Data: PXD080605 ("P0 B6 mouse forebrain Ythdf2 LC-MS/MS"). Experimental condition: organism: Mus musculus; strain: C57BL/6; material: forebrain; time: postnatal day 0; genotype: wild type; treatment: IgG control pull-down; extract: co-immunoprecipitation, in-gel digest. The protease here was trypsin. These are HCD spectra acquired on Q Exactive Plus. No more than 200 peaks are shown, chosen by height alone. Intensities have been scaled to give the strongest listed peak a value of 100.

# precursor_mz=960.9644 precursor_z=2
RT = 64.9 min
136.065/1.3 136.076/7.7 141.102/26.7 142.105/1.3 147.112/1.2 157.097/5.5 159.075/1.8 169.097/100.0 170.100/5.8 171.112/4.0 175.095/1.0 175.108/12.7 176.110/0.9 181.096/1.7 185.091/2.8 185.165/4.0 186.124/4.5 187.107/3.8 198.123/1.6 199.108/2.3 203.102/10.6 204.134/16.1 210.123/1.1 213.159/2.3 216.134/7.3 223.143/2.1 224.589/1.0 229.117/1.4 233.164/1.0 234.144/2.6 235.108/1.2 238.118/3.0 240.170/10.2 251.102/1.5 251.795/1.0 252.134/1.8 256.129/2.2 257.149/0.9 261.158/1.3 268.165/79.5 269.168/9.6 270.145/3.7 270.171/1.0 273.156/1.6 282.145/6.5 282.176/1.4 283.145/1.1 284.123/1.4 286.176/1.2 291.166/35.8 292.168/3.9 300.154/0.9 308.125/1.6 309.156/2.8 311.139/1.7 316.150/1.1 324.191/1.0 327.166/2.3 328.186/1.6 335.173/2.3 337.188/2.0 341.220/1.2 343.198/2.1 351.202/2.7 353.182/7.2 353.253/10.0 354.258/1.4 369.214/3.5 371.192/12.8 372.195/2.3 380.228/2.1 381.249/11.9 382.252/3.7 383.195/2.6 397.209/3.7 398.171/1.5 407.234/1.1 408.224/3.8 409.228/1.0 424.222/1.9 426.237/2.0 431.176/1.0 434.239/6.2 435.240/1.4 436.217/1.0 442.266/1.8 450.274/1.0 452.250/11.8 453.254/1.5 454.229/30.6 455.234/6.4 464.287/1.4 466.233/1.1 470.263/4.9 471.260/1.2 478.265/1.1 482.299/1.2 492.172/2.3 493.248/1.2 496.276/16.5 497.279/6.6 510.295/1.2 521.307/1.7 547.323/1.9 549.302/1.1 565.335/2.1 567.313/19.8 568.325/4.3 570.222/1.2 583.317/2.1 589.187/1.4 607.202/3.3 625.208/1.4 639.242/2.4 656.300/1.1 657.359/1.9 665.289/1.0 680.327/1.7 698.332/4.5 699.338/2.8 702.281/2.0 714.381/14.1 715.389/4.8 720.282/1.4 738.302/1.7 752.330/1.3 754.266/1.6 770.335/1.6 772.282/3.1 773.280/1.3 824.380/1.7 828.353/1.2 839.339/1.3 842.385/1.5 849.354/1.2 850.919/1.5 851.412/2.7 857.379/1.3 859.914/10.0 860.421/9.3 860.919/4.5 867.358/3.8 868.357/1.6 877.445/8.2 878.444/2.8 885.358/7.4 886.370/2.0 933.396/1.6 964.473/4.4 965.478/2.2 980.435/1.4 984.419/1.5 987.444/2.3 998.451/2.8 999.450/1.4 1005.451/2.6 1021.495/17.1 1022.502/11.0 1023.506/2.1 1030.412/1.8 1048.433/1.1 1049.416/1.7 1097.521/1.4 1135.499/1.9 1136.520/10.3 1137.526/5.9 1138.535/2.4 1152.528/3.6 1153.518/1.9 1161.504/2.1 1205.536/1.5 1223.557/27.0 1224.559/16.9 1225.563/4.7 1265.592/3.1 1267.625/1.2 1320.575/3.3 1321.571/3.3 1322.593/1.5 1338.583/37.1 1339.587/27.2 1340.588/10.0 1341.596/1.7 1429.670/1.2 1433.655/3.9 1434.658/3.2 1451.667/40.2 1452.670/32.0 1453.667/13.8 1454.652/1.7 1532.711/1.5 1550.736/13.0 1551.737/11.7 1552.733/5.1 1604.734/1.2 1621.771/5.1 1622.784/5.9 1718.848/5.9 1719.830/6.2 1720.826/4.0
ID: no peptide assigned
Neutral mass: 1919.914 Da